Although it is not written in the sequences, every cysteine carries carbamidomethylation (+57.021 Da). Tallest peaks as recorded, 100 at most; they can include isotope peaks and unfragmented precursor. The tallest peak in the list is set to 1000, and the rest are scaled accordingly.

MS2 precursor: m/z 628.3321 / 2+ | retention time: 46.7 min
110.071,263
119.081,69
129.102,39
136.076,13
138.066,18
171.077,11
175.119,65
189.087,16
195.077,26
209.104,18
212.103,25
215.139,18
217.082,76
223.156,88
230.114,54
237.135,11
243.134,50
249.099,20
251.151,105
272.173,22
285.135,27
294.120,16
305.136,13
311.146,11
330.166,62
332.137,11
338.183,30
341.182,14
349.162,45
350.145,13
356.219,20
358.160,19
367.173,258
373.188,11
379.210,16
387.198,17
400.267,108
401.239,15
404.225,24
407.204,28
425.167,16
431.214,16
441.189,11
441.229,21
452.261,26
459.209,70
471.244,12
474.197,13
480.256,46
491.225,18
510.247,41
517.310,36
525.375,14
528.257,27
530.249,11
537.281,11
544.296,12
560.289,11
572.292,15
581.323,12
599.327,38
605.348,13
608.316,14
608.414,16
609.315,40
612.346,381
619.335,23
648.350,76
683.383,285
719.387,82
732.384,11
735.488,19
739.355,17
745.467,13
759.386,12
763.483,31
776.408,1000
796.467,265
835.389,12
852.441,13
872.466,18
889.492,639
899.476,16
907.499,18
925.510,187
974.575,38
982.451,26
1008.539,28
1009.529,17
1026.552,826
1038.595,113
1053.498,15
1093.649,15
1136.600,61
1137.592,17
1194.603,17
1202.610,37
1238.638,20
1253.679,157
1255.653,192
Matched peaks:
175.119  y1
404.225  y3
517.310  y4
648.350  y5
719.387  y6
776.408  y7
889.492  y8
1026.552  y9
230.114  b2
367.173  b3
480.256  b4
537.281  b5
608.316  b6
739.355  b7
852.441  b8
387.198  y3-NH3
759.386  y7-NH3
872.466  y8-NH3
1008.539  y9-H2O
1009.529  y9-NH3
1136.600  y10-H2O
212.103  b2-H2O
349.162  b3-H2O
350.145  b3-NH3
452.261  a4
1255.653  parent
215.139  int LT
223.156  int HL-CO
251.151  int HL
373.188  int LGAM
379.210  int QHL
110.071  imm(H)
Call: TQHLGAMLTQR
Chance of being right: 0.99
Modifications: none; Molecular formula: C52H90N18O16S; Monoisotopic mass: 1254.6503 Da; Precursor mass error: -0.5 ppm; Share of listed intensity explained: 59%; Cleavages seen: 8 of 10; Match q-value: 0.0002; Precursor neutral mass: 1254.650 Da

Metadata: The sample was digested using trypsin. Which instrument? Orbitrap Exploris 480.